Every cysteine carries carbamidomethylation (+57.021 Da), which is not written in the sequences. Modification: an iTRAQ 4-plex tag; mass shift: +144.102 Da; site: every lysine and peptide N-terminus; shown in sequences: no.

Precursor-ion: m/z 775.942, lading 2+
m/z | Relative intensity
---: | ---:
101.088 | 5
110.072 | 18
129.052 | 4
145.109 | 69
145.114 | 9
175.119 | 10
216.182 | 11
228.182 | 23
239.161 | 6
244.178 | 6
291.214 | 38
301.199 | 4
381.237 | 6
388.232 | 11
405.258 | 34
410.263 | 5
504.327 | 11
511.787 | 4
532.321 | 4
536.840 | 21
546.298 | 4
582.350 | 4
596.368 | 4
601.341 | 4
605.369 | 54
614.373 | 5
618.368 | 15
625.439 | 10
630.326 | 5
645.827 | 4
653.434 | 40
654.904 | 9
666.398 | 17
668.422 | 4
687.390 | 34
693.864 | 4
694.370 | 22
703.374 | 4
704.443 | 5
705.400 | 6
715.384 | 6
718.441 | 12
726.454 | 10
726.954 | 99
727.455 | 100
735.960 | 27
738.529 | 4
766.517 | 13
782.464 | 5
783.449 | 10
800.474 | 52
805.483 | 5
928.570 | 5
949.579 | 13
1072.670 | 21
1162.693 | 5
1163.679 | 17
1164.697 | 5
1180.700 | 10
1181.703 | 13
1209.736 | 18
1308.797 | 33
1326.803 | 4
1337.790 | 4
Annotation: 110.072 -> Imm-H; 145.109 -> whole tag; 216.182 -> a1; 244.178 -> b1; 291.214 -> y1; 381.237 -> b2; 388.232 -> y2-NH3; 405.258 -> y2; 410.263 -> internal HK; 504.327 -> y3; 536.840 -> y7-H3PO4²⁺; 601.341 -> y4-NH3; 605.369 -> y8-H3PO4²⁺; 618.368 -> y4; 625.439 -> a3; 653.434 -> b3; 687.390 -> y5-H3PO4; 726.954 -> parent-H3PO4²⁺; 727.455 -> parent-H3PO4²⁺ M+1; 766.517 -> b4; 800.474 -> y6-H3PO4; 949.579 -> b6-H3PO4; 1072.670 -> y7-H3PO4; 1162.693 -> b8-H3PO4; 1209.736 -> y8-H3PO4
Best hit: VHKIS[+79.9663]NVNK
Match confidence: confident, 99%
Other contenders: -
Modified residues: phosphorylation on S5
Molecular formula: C57[13C]9H116N18[15N]3O19P
Calculated monoisotopic mass: 1549.8707 Da
Intensity explained: 68%
Backbone bonds with an ion: 8 of 8

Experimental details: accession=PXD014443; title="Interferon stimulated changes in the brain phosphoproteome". Source species: Mus musculus. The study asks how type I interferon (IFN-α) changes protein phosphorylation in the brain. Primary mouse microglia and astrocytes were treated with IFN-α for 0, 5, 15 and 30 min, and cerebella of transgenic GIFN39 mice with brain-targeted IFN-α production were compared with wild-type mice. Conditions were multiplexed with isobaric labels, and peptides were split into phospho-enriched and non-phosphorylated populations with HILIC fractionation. Experimental condition: material: primary astrocytes; extract: singly phosphorylated peptides; fraction: 2. Proteolysis was carried out with trypsin. Mass spectrometer: Q Exactive.